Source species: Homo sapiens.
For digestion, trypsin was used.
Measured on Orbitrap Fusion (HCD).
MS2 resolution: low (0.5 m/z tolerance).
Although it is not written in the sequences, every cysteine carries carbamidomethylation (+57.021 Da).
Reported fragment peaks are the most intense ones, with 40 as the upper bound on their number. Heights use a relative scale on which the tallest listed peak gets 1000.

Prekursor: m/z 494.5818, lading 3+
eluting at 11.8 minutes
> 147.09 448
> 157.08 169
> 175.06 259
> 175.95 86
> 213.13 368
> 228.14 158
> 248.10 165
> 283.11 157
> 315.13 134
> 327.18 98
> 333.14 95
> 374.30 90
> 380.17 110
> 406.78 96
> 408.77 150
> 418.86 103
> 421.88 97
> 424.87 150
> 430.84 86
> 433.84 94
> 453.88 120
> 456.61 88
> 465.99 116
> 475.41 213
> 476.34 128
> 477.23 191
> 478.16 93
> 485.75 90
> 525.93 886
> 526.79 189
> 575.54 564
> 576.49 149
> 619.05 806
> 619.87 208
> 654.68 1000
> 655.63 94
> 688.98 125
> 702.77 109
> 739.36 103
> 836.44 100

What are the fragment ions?
- y13++ or b14++, 654.68
- y10++, 525.93
- y12++, 619.05
- y11++, 575.54
- a2+, 147.09
- y1+ or b2+, 175.06
- y4+ or y9++, 475.41
- b2-H2O+ or y1-H2O+, 157.08
- b3-H2O+, 228.14
- y8++, 424.87
- b4-H2O+, 315.13
- b4+, 333.14
- y7++, 374.30

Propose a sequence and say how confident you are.
SSASVTTTSNASGRR
Confidence: confident
Not ruled out: none

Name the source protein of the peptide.
Keratin, type I cytoskeletal 13 (KRT13, P13646), residues 437 to 451.